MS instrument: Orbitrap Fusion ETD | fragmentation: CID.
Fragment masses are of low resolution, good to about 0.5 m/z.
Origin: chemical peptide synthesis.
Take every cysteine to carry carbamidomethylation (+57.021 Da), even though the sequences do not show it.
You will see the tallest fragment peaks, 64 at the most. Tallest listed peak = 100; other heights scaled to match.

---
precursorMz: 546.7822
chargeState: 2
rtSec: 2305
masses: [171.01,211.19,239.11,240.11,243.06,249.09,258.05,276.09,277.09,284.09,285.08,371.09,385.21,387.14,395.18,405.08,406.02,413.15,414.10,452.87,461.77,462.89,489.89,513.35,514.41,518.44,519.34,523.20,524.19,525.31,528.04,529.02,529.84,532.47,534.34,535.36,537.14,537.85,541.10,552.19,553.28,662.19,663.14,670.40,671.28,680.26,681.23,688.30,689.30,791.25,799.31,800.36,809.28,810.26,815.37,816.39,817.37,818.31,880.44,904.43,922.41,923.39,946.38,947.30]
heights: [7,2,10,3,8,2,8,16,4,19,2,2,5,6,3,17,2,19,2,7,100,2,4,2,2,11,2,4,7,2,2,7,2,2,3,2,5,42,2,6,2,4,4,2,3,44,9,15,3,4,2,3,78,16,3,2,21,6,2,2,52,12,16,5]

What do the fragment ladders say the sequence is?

Precursor at m/z 546.7822 and 2+, hence neutral mass 1091.550 Da.

y ladder, read from the C-terminal end, beginning with water plus a proton (19.018):
y2 276.09: +257.07 = maybe A + W, or C(+57.02) + P, or E + K/Q, or R + T; order not shown
y4 552.19: +276.10 = maybe E + F, or E + M(+15.99), or L/I + Y; order not shown
y5 680.26: +128.07 = K/Q
y6 809.28: +129.02 = E
y7 922.41: +113.13 = L/I
Step from the final y ion to the whole peptide (MH+): 170.15 = maybe A + V, or G + L/I; order not shown

b fragments, read from the N-terminus, starting with one proton (1.007):
b2 171.01: +170.00 = maybe A + V, or G + L/I; order not shown
b3 284.09: +113.08 = L/I
b4 413.15: +129.06 = E
b6 688.30: +275.15 = maybe C(+57.02) + D, or F + K/Q, or K/Q + M(+15.99); order not shown
b7 817.37: +129.07 = E
b8 946.38: +129.01 = E
What remains between the final b ion and the whole peptide (MH+, less water)? 128.17 = K/Q

From b 688.30, y 552.19 and the neutral mass: 146.93 = F

Together the steps give {170.00}LE(K/Q)FEE(K/Q), with each open stretch written as its mass. Any L could be I.

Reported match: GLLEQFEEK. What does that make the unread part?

170.00 Da is GL, whose residues add up to 170.106.
The peptide's calculated mass is 1091.550 Da.

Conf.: 99%
Peak assignments:
- b2, 171.01
- y2-H2O, 258.05
- y2, 276.09
- b3, 284.09
- a4, 385.21
- y3-H2O, 387.14
- b4-H2O, 395.18
- y3 or y6²⁺, 405.08
- b4, 413.15
- b4 iso1, 414.10
- y7²⁺, 461.77
- y8²⁺, 518.44
- b5-H2O, 523.20
- b5-NH3, 524.19
- b5-NH3 iso1, 525.31
- prec-H2O²⁺, 537.85
- y4, 552.19
- y4 iso1, 553.28
- y5-H2O, 662.19
- b6-H2O, 670.40
- b6-NH3, 671.28
- y5, 680.26
- y5 iso1, 681.23
- b6, 688.30
- b6 iso1, 689.30
- y6-H2O, 791.25
- b7-H2O, 799.31
- b7-NH3, 800.36
- y6, 809.28
- y6 iso1, 810.26
- b7, 817.37
- b7 iso1, 818.31
- y7, 922.41
- y7 iso1, 923.39
- b8, 946.38
- b8 iso1, 947.30